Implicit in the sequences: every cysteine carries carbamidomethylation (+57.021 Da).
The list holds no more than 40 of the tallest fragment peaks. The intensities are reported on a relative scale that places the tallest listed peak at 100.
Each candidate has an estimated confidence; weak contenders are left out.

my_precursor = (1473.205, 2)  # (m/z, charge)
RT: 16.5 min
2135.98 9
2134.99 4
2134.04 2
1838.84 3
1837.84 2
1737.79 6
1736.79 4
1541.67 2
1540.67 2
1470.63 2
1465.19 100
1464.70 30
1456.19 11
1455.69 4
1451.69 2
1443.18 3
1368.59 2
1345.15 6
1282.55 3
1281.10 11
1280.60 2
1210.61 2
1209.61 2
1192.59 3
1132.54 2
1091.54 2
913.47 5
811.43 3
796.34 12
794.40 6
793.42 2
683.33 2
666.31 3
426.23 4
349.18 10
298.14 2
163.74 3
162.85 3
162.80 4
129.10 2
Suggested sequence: QEKPAEKPAETPVATSPTATDSTSGDSSR
Confidence in the match: 90%
Competing matches: nothing close
Modified residues: none
Calculated monoisotopic mass: 2944.3898 Da
Share of listed intensity explained: 36%
Organism: Homo sapiens
Annotated peaks: [(349.18, "y3"), (796.34, "y8"), (1368.59, "y14"), (1540.67, "y16"), (1736.79, "y18"), (1837.84, "y19"), (1280.60, "y26^2"), (683.33, "b6"), (811.43, "b7"), (1209.61, "b11"), (666.31, "b6-17"), (793.42, "b7-18"), (794.40, "b7-17"), (1091.54, "b10-17"), (1192.59, "b11-17"), (1464.70, "precursor-17^2"), (298.14, "internal-PAE"), (426.23, "internal-EKPA"), (1210.61, "b11 13C"), (1541.67, "y16 13C"), (1737.79, "y18 13C")]

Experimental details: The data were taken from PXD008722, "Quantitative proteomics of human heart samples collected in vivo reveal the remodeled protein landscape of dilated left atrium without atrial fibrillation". The sample was prepared from Homo sapiens. Conditions of this sample: material: right atrium biopsy; clinical group: mitral valve regurgitation; fraction: 9. For digestion, trypsin was used. Mass spectrometer: Q Exactive. Fragmentation method: HCD.